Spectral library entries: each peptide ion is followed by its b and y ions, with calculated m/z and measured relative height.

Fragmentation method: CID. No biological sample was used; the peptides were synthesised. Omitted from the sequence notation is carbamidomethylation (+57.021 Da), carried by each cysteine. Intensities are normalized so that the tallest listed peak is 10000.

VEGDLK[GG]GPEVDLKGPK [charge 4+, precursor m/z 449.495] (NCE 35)
522.95;10000 y14(3+),
520.26;5801 b9(2+),
271.69;3999 y5(2+),
465.60;2900 y12(3+),
491.78;2600 y9(2+),
627.30;1801 b11(2+),
565.97;1600 y15(3+),
229.12;1400 b2,
427.91;1400 y11(3+),
378.73;1100 y7(2+),
401.17;700 b4,
514.25;600 b5,
641.36;600 y11(2+),
301.19;500 y3,
328.19;500 y9(3+),
503.95;500 y13(3+),
756.39;500 b6,
429.28;400 y4,
657.39;300 y6,
755.42;300 y13(2+),
329.20;200 y6(2+),
407.21;200 b7(2+),
443.26;200 y8(2+),
498.93;200 b13(3+),
517.94;200 b14(3+),
542.37;200 y5,
550.29;200 b15(3+),
569.79;200 b10(2+),
697.90;200 y12(2+),
286.14;100 b3,
813.41;100 b7

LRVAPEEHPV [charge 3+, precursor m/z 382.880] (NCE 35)
354.17;10000 y6(2+),
440.30;6899 b4,
333.70;2600 b6(2+),
269.18;2500 b5(2+),
481.24;2400 y4,
220.65;1801 b4(2+),
707.34;1500 y6,
610.28;1100 y5,
369.26;900 b3,
466.75;500 b8(2+),
215.14;300 y2,
270.19;300 b2,
352.20;200 y3,
398.22;200 b7(2+),
439.22;200 y8(2+),
241.12;100 y4(2+),
389.69;100 y7(2+),
515.28;100 b9(2+),
517.27;100 y9(2+),
666.39;100 b6

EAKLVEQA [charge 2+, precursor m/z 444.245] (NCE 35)
347.16;10000 y3,
399.72;7915 b7(2+),
218.11;5625 y2,
541.33;3333 b5,
329.18;3125 b3,
201.09;2917 b2,
670.38;2084 b6,
687.40;1666 y6,
379.72;1459 y7(2+),
559.31;1042 y5,
344.21;833 y6(2+),
271.17;417 b5(2+),
798.44;417 b7,
335.69;208 b6(2+)